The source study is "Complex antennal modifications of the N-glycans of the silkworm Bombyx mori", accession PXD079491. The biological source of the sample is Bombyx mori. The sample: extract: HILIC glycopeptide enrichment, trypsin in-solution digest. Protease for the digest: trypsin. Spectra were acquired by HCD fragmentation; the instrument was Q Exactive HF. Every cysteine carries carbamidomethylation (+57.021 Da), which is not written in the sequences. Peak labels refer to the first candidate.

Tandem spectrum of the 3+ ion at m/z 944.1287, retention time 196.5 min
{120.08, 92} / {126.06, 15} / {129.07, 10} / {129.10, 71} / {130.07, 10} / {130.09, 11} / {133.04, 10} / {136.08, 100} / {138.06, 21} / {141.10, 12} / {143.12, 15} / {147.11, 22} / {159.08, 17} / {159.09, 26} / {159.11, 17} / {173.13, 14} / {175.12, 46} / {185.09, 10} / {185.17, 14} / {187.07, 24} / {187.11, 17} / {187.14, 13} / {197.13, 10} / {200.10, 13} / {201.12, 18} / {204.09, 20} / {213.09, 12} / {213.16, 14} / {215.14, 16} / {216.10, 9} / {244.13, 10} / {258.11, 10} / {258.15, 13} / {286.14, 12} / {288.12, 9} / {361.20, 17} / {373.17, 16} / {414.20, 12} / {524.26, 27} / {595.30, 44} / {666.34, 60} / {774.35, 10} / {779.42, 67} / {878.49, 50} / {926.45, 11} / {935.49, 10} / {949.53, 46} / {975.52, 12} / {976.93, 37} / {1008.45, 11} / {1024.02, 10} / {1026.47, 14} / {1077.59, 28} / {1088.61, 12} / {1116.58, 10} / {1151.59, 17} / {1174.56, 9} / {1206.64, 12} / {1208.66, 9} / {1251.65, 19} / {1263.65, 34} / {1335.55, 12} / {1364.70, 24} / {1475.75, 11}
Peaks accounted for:
- y1 +R, 175.12
- y2 +W, 361.20
- y3 +Y, 524.26
- y4 +A, 595.30
- y5 +A, 666.34
- y6 +L, 779.42
- y7 +V, 878.49
- y8 +A, 949.53
- y9 +Q, 1077.59
- y10 +E, 1206.64
- y11 +G, 1263.65
- y12 +T, 1364.70
- b2 +SV, 187.11
- b3 +G, 244.13
- b4 +E, 373.17
- b8, 774.35
- b10 +YA, 1008.45
- b13-H2O, 1335.55
- a2, 159.11
- int. TG, 159.08
- int. VL-CO, 185.17
- int. GE, 187.07
- int. TL-CO, 187.14
- int. TL-H2O, 197.13
- int. QA, 200.10
- int. VL, 213.16
- int. TL, 215.14
- int. EQ, 258.11
- int. VGE, 286.14
- int. TGE, 288.12
- imm. C(cam), 133.04
- imm. Y, 136.08
- imm. W, 159.09
ID: SVGEIGCAYADETLTGEQAVLAAYWR - very high
Mods: only the fixed ones
Elemental formula: C124H188N32O42S
Theoretical neutral mass: 2829.3280 Da
Explained intensity: 59%
Bonds covered: 17 of 25
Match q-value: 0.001
Residues the ladder does not order: S1-V2, I5-A8, Y9-A10, D11-L14